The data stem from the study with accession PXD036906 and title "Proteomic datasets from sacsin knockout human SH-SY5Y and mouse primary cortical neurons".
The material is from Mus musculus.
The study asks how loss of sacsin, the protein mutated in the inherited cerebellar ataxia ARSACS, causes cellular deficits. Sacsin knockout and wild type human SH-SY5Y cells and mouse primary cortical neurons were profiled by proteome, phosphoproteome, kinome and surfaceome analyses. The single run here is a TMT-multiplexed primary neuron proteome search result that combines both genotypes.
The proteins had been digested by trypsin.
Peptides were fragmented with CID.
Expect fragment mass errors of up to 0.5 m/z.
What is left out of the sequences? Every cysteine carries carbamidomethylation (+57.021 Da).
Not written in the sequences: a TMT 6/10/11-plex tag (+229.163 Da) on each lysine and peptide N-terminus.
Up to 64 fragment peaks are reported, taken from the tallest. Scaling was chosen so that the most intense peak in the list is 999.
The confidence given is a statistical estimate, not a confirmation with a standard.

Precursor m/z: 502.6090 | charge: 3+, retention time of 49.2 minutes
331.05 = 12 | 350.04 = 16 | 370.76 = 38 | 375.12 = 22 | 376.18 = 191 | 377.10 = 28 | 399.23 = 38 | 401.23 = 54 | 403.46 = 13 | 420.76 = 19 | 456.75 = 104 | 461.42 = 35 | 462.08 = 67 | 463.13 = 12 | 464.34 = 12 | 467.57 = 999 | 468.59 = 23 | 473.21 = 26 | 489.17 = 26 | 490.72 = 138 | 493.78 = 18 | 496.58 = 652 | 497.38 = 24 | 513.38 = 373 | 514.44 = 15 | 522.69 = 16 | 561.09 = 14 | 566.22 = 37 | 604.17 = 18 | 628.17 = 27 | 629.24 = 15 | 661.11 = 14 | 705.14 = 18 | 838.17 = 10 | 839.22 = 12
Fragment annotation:
- 375.12: y3 +VTR
- 462.08: y4 +S
- 473.21: b7++
- 566.22: b9++ +VS
- 496.58: precursor-H2O+++
- 463.13: y4 isotope
Top candidate: INENTGSVSVTR
Confidence: 90%
Formula: C59[13C]4H109N18[15N]O23 | Monoisotopic mass: 1504.8048 Da | Neutral mass: 1504.805 Da